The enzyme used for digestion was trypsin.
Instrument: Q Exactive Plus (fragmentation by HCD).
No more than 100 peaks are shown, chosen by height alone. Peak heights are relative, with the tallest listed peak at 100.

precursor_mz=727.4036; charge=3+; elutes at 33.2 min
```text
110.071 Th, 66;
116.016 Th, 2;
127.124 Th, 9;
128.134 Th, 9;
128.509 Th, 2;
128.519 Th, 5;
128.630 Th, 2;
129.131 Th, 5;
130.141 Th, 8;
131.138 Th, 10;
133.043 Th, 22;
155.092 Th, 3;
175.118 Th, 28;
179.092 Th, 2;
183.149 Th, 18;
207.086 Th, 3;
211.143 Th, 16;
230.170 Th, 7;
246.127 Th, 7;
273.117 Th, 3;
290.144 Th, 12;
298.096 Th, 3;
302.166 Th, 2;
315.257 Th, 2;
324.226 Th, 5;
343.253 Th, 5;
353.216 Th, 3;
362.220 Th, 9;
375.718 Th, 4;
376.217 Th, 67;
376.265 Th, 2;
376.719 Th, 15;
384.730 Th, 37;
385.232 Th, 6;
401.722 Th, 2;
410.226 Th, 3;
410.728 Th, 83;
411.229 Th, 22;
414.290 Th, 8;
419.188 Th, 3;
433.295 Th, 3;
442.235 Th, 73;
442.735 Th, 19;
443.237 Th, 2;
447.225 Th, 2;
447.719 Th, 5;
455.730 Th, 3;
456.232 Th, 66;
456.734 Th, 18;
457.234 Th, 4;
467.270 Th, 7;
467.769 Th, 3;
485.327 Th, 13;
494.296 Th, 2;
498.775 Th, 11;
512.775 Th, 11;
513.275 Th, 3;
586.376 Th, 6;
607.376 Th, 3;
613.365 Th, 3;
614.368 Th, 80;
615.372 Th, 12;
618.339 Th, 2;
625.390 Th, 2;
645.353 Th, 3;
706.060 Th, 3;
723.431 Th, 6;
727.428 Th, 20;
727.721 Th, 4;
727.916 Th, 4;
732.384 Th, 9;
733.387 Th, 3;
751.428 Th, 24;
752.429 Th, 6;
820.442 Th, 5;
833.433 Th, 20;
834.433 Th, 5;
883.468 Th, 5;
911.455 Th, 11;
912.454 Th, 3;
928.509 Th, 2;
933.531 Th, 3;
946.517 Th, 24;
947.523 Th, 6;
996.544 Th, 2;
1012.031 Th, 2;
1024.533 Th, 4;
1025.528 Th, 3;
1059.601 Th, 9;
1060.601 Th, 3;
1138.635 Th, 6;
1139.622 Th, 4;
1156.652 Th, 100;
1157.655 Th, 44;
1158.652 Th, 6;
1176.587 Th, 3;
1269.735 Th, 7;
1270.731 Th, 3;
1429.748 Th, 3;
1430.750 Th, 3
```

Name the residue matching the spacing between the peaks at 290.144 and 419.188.
The two peaks differ by 129.044; this matches glutamate (E), residue mass 129.043.

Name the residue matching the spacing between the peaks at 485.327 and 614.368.
The difference is 129.041, which corresponds to glutamate (E), residue mass 129.043.

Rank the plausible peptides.
[TMT6plex]-IAAEHC[Carbamidomethyl]IPLLTSLLEDR
Confidence: confident, 99%
Alternative assignments: n/a

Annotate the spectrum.
y1 (175.118), y2 (290.144), y3 (419.188), y5 (645.353), y6 (732.384), y7 (833.433), y8 (946.517), y9 (1059.601), y10 (1156.652), y11 (1269.735), b1 (343.253), b2 (414.290), b3 (485.327), b4 (614.368), b5 (751.428), b5^2 (376.217), b6 (911.455), b6^2 (456.232), b7 (1024.533), b7^2 (512.775), y2-17 (273.117), y8-18 (928.509), y10-18 (1138.635), y10-17 (1139.622), b6-18^2 (447.225), a1 (315.257), a4 (586.376), a5 (723.431), a6 (883.468), a7 (996.544), internal-IP-28 (183.149), internal-IP (211.143), internal-HC[Carbamidomethyl] (298.096), internal-IPL (324.226), internal-PLLTSL (625.390), imm(H) (110.071), imm(C(cam)) (133.043), tag ion (230.170), reporter ion (127.124), reporter ion (128.134), reporter ion (129.131), reporter ion (130.141), reporter ion (131.138), b5^2 13C (376.719), b6^2 13C (456.734), b6^2 13C2 (457.234), b7^2 13C (513.275), b4 13C (615.372), y6 13C (733.387), b5 13C (752.429), y7 13C (834.433), b6 13C (912.454), y8 13C (947.523), b7 13C (1025.528), y9 13C (1060.601), y10 13C (1157.655), y10 13C2 (1158.652), y11 13C (1270.731)